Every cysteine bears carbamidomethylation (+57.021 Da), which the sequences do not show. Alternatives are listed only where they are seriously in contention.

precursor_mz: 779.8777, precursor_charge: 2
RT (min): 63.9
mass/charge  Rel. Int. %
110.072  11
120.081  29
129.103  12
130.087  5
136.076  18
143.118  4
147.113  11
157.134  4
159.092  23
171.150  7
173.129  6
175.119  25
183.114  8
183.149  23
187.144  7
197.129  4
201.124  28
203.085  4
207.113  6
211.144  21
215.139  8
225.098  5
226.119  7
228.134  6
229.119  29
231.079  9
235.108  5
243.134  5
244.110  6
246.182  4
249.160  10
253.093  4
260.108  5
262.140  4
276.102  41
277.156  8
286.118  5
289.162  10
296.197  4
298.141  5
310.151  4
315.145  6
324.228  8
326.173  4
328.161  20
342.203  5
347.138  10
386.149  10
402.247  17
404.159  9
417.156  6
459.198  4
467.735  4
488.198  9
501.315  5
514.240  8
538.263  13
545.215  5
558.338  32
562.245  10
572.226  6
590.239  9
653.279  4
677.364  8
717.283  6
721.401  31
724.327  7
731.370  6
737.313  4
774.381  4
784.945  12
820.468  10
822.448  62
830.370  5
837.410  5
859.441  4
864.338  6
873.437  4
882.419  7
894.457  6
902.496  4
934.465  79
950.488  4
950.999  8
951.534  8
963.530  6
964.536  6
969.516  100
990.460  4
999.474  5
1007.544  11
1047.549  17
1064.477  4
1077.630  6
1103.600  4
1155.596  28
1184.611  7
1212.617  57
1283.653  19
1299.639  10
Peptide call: SGMAGWFTYGVLNR
Probability: 0.99
Calculated monoisotopic mass: 1557.7398 Da
Bonds covered: 11 of 13
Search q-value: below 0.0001
Protein: PTS N-acetyl-D-glucosamine transporter (GPY51_11950, A0A6L9JJD3)
Residues: 169-182
Species: Photorhabdus laumondii
Observed mass: 1557.741 Da
Residues the ladder does not order: S1-M3
Interpreted peaks: 120.081: imm F | 136.076: imm Y | 159.092: imm W | 175.119: y_1 | 203.085: internal MA | 228.134: internal LN | 244.110: internal GW | 260.108: internal GMA | 276.102: b_3 | 289.162: y_2 | 315.145: internal AGW | 347.138: b_4 | 386.149: b_5-H2O | 402.247: y_3 | 404.159: b_5 | 501.315: y_4 | 558.338: y_5 | 562.245: a_6 | 572.226: b_6-H2O | 590.239: b_6 | 721.401: y_6 | 737.313: b_7 | 822.448: y_7 | 969.516: y_8 | 1155.596: y_9 | 1212.617: y_10 | 1283.653: y_11

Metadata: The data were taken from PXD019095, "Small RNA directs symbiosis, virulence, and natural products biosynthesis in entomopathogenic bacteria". The material is from Photorhabdus laumondii. Digested with trypsin. The mass spectrometer was Q Exactive.